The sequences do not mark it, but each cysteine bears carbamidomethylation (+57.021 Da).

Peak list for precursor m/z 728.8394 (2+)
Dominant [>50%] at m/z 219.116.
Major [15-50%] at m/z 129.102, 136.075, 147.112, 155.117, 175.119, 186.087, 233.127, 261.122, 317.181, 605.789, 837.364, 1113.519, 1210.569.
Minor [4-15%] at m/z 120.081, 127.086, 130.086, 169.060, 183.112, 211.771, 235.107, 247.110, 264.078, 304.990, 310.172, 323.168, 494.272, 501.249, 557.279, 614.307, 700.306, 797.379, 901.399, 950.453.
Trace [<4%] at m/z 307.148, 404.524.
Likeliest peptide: M(+15.99)VPYLHSDSTYK [0.99]
Chemical formula: C65H97N15O21S; Monoisotopic mass: 1455.6704 Da; Explained intensity: 68%; Bond coverage: 7 of 11; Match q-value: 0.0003; From protein: tRNA (guanine(10)-N(2))-methyltransferase TRMT11 (Trmt11, Q9CWH5); Location: 98-109; Organism: Mus musculus; Measured neutral mass: 1455.664 Da; Order not fixed by the main ion series: M1-V2, S7-T10
Identified fragments: 129.102 y1-H2O | 130.086 y1-NH3 | 136.075 immonium Y | 147.112 y1 | 183.112 b2-CH4SO | 219.116 a2 | 233.127 internal PY-CO | 247.110 b2 | 261.122 internal PY | 310.172 y2 | 605.789 y10++ | 700.306 y6 | 837.364 y7 | 950.453 y8 | 1113.519 y9 | 1210.569 y10

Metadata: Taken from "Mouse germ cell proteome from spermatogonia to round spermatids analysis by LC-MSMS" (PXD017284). Organism of origin: Mus musculus. Enzyme: trypsin. Spectra were recorded on Q Exactive HF using HCD fragmentation.